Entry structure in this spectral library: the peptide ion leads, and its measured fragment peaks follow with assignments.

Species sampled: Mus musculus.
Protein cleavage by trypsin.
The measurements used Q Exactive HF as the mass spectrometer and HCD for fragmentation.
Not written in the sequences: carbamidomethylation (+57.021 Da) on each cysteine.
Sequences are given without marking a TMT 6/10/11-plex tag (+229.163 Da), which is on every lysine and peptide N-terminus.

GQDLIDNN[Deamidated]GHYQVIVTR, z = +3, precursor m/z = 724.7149
110.072 = 100 [Imm-H]; 112.087 = 2 [Imm-R-NH3]; 136.076 = 5 [Imm-Y]; 158.092 = 6 [y(1)-NH3]; 167.093 = 11 [GH-CO internal]
175.119 = 23 [y(1)]; 178.061 = 3; 195.088 = 11 [GH internal]; 201.123 = 3 [VT internal]; 213.160 = 4 [VI internal]
228.134 = 4 [QV internal]; 229.118 = 3 [DL internal]; 230.077 = 3 [DN internal]; 230.170 = 12 [tag ion]; 259.140 = 9 [y(2)-NH3]
273.134 = 5 [HY-CO internal]; 276.166 = 8 [y(2)]; 287.191 = 4 [b(1)]; 292.129 = 13 [YQ internal]; 301.129 = 6 [HY internal]
301.884 = 5; 310.114 = 3 [N[Deamidated]GH internal]; 341.218 = 3 [QVI internal]; 358.151 = 4 [GHY internal]; 358.208 = 4 [y(3)-NH3]
375.235 = 10 [y(3)]; 387.255 = 3 [a(2)]; 391.197 = 11 [YQV internal]; 396.162 = 2; 415.250 = 8 [b(2)]
458.292 = 3; 488.319 = 15 [y(4)]; 504.282 = 3 [YQVI internal]; 508.288 = 3 [y(8)²⁺]; 511.189 = 3
530.277 = 88 [b(3)]; 587.387 = 18 [y(5)]; 615.367 = 4 [a(4)]; 624.812 = 3; 625.307 = 4
633.817 = 10; 643.361 = 47 [b(4)]; 647.815 = 8 [b(10)²⁺]; 697.436 = 3 [y(6)-H2O]; 698.418 = 7 [y(6)-NH3]
715.446 = 37 [y(6)]; 728.450 = 5 [a(5)]; 729.347 = 3 [b(11)²⁺]; 737.860 = 3; 756.445 = 17 [b(5)]
793.376 = 4 [b(12)²⁺]; 861.483 = 3 [y(7)-NH3]; 871.472 = 27 [b(6)]; 878.509 = 58 [y(7)]; 888.496 = 3
985.513 = 6 [b(7)]; 1015.568 = 7 [y(8)]; 1072.590 = 11 [y(9)]; 1100.542 = 17 [b(8)]; 1140.537 = 4 [b(9)-NH3]
1157.563 = 25 [b(9)]; 1187.617 = 3 [y(10)]; 1301.660 = 3 [y(11)]; 1416.687 = 5 [y(12)]
Confidence: very strong, 99%